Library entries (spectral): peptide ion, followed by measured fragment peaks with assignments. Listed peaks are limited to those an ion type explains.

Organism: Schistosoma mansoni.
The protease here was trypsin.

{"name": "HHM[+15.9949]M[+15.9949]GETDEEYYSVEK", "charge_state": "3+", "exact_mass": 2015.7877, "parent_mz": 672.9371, "ms2": {"147.112": [100, "y1"],"258.145": [69, "y2-H2O"],"275.125": [24, "b2"],"276.155": [50, "y2"],"375.225": [36, "y3"],"462.257": [54, "y4"],"625.320": [39, "y5"],"788.381": [92, "y6"],"917.425": [61, "y7"],"971.333": [25, "b8"],"1046.459": [38, "y8"]}}
Estimated confidence: very strong, 99%

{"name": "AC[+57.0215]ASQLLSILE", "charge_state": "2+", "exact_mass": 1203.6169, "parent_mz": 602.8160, "ms2": {"84.044": [9, "immonium E-H2O"],"86.097": [100, "immonium L/I"],"101.071": [2, "immonium Q"],"102.055": [6, "immonium E"],"130.050": [6, "y1-H2O"],"148.060": [20, "y1"],"173.128": [5, "internal LS-CO"],"183.113": [2, "internal LS-H2O"],"199.181": [2, "internal LL-CO"],"201.123": [7, "internal LS"],"227.176": [2, "internal LL"],"232.075": [8, "b2"],"261.144": [30, "y2"],"296.197": [6, "internal LLS-H2O"],"314.207": [3, "internal LLS"],"400.218": [2, "internal ASQL"],"447.168": [3, "internal C[+57.0215]ASQ"],"518.202": [6, "b5"],"613.274": [3, "b6-H2O"],"631.287": [9, "b6"],"744.371": [2, "b7"],"813.390": [14, "b8-H2O"]}}
Estimated confidence: very strong, 99%

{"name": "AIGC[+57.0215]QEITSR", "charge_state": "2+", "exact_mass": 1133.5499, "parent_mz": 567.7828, "ms2": {"84.045": [8, "immonium E-H2O"],"86.097": [97, "immonium L/I"],"101.071": [11, "immonium Q"],"102.056": [5, "immonium E"],"133.043": [3, "immonium C(cam)"],"157.134": [59, "a2"],"175.119": [12, "y1"],"185.129": [9, "b2"],"242.150": [6, "b3"],"262.153": [5, "y2"],"363.198": [13, "y3"],"476.283": [15, "y4"],"605.324": [25, "y5"],"716.357": [3, "y6-NH3"],"733.385": [24, "y6"],"893.418": [4, "y7"],"950.434": [100, "y8"]}}
Estimated confidence: very strong, 99%

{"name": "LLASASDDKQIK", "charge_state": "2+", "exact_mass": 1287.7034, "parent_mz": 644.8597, "ms2": {"101.071": [60, "immonium Q"],"129.102": [53, "y1-H2O"],"147.113": [37, "y1"],"199.181": [92, "a2"],"227.175": [83, "b2"],"516.350": [13, "y4"],"833.438": [23, "y7"],"904.467": [17, "y8"],"991.504": [22, "y9"],"1062.543": [100, "y10"]}}
Estimated confidence: very strong, 99%

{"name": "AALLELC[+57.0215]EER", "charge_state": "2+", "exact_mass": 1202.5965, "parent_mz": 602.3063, "ms2": {"84.045": [3, "immonium E-H2O"],"86.097": [91, "immonium L/I"],"102.055": [3, "immonium E"],"115.087": [10, "a2"],"133.043": [3, "immonium C(cam)"],"143.082": [13, "b2"],"157.134": [1, "internal AL-CO"],"158.093": [2, "y1-NH3"],"175.119": [14, "y1"],"185.129": [3, "internal AL"],"199.181": [15, "internal LL-CO"],"215.139": [5, "internal LE-CO"],"227.176": [6, "internal LL"],"243.134": [7, "internal LE"],"256.166": [33, "b3"],"290.081": [3, "internal C[+57.0215]E"],"304.162": [13, "y2"],"341.256": [3, "a4"],"356.218": [3, "internal LLE"],"369.250": [2, "b4"],"419.124": [3, "internal C[+57.0215]EE"],"433.204": [5, "y3"],"576.206": [4, "y4-NH3"],"593.236": [28, "y4"],"706.318": [66, "y5"],"817.351": [14, "y6-H2O"],"835.363": [100, "y6"],"948.447": [70, "y7"],"1061.531": [16, "y8"]}}
Estimated confidence: very strong, 99%